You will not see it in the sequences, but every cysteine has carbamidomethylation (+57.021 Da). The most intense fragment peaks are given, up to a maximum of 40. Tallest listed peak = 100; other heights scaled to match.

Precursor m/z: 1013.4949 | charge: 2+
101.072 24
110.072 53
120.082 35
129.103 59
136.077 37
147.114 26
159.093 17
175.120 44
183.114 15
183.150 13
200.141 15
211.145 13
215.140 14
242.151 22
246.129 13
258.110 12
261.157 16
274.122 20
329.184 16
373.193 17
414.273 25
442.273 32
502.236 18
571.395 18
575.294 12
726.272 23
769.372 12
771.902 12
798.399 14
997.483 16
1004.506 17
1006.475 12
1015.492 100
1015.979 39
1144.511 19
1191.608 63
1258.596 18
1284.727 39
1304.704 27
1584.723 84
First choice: KAELPDDIMNTGNYFAAR (confidence 90%)
Modifications: none
Molecular formula: C88H136N24O29S
Calculated monoisotopic mass: 2024.9626 Da
Share of listed intensity explained: 34%
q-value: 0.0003
Source protein: Hypoxanthine phosphoribosyltransferase (HPT1, A0A1D8PGN7)
Interpreted peaks: 1584.723 y14, 175.120 y1, 136.077 imm(Y), 120.082 imm(F), 442.273 b4, 414.273 a4, 1144.511 y10, 1004.506 p-H2O^2, 329.184 b3, 200.141 b2, 183.114 b2-NH3, 798.399 y7, 769.372 b7

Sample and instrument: The sample is from Candida albicans. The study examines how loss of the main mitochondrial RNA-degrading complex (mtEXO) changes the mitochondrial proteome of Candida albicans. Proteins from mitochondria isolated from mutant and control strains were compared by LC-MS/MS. Sample conditions: material: isolated mitochondria; extract: FASP trypsin digest. The protease here was trypsin. The mass spectrometer used was LTQ Orbitrap Elite, with HCD as the fragmentation method.